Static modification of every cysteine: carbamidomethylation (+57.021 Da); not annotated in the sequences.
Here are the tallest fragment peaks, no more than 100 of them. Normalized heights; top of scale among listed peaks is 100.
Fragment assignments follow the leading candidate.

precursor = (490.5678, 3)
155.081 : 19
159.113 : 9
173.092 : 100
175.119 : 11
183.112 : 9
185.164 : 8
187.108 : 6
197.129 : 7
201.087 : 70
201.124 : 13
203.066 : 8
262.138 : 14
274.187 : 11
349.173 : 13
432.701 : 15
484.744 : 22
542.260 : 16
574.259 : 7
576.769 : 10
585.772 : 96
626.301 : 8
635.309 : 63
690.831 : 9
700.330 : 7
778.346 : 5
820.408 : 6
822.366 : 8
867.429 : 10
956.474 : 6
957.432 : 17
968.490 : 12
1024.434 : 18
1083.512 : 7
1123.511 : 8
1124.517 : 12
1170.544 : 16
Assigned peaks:
- y2 +DK, 262.138
- y3 +S, 349.173
- y7, 867.429
- y8 +T, 968.490
- y8++, 484.744
- y9 +D, 1083.512
- y9++, 542.260
- y10 +S, 1170.544
- y10++, 585.772
- y11++ +V, 635.309
- b2 +AE, 201.087
- y10-H2O++, 576.769
- y11-H2O++, 626.301
- y12-H2O++, 690.831
- a2, 173.092
- VS-CO internal, 159.113
- VS internal, 187.108
- SD internal, 203.066
Interpretation: AEVSDTNRFTSDK
Estimated confidence: confident
Calculated mass: 1468.6794 Da | Source protein: Secreted protein (RvY_12764-1, A0A1D1VKM5) | Organism: Ramazzottius varieornatus | Observed mass: 1468.682 Da | Residues whose order the peaks leave open: A1-E2, N7-T10, D12-K13

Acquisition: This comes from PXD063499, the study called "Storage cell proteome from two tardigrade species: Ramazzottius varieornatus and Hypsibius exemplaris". Species in the dataset: Ramazzottius varieornatus and Hypsibius exemplaris. The sample: material: storage cells; treatment: starved 48 h. Proteins were subjected to digestion with trypsin. Peptides were fragmented with HCD and the spectra were recorded on Orbitrap Exploris 480.